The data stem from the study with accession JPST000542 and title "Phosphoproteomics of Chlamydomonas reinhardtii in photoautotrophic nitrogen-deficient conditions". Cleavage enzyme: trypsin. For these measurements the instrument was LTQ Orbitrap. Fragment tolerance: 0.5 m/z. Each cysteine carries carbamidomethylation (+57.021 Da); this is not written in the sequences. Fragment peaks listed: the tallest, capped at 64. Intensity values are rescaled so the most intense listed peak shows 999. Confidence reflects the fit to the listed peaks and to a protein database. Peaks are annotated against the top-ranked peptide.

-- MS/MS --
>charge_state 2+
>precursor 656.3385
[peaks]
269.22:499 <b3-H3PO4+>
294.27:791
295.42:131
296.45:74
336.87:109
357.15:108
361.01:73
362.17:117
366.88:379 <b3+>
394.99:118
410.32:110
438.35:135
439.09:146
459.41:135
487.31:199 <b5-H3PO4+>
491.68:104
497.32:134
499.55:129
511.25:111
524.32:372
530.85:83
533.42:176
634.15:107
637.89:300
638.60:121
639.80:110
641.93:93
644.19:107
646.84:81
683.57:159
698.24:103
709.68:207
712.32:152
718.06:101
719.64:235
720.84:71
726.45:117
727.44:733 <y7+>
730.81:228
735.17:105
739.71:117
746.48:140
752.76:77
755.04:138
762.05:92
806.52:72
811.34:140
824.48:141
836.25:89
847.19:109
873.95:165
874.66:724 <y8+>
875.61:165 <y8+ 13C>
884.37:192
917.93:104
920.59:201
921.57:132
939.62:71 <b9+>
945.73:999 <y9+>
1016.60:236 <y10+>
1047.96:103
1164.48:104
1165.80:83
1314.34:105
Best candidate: S[+79.9663]QAAFPGSLLLK
Match probability: 99%
Other contenders: none found
Theoretical neutral mass: 1310.6636 Da
Share of listed intensity explained: 34%
Bonds covered: 5 of 11
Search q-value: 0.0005
Neutral mass: 1310.662 Da
Order not shown by the fragments: S1-Q2, P6-L9, L10-K12